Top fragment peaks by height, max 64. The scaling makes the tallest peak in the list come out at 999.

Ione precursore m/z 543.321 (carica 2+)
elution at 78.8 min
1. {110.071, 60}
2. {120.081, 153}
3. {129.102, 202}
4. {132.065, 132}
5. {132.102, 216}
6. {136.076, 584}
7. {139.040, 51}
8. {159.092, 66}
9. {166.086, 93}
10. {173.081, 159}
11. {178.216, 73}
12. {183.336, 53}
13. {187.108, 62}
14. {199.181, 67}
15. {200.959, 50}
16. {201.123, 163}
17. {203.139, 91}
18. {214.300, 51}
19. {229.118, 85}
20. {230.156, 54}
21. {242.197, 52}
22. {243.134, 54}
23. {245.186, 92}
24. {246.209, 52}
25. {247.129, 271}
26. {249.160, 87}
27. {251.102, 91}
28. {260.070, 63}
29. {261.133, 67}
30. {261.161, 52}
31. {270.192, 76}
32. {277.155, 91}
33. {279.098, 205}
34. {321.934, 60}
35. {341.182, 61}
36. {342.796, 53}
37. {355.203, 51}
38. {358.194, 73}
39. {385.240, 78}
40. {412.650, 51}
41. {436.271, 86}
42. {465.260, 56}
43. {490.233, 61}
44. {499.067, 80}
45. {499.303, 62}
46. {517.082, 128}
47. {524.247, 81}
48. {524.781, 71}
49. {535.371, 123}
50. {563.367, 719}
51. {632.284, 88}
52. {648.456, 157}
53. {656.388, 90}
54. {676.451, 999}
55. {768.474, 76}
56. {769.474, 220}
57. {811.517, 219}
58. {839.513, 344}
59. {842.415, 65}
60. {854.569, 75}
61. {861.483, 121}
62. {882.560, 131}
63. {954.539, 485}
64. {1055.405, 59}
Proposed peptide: RLPPVLYDI, probability 99%
Modifications: none
Formula: C52H84N12O13
Explained intensity: 55%
Cleavages seen: 5 of 8
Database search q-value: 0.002
Protein: DDB1- and CUL4-associated factor 5 (DCAF5, Q96JK2)
Position in protein: 254-262
Taxon: Homo sapiens
Observed mass: 1084.627 Da
Assigned peaks: 676.45 [b6], 563.37 [b5], 136.08 [Y immonium], 954.54 [b8], 839.51 [b7], 247.13 [y2], 811.52 [a7], 132.10 [y1], 279.10 [internal YD], 648.46 [a6], 535.37 [a5], 277.16 [internal LY], 251.10 [internal YD-CO], 249.16 [internal LY-CO], 229.12 [y2-H2O], 270.19 [b2], 242.20 [a2]

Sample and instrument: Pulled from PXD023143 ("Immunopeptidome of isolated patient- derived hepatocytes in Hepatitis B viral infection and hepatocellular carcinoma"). Material from Homo sapiens was analysed. Sample conditions: extract: HLA-I bound peptides (immunoprecipitation). A protease was not used on the sample before the peptides were measured. Data were collected with HCD fragmentation on Orbitrap Fusion Lumos.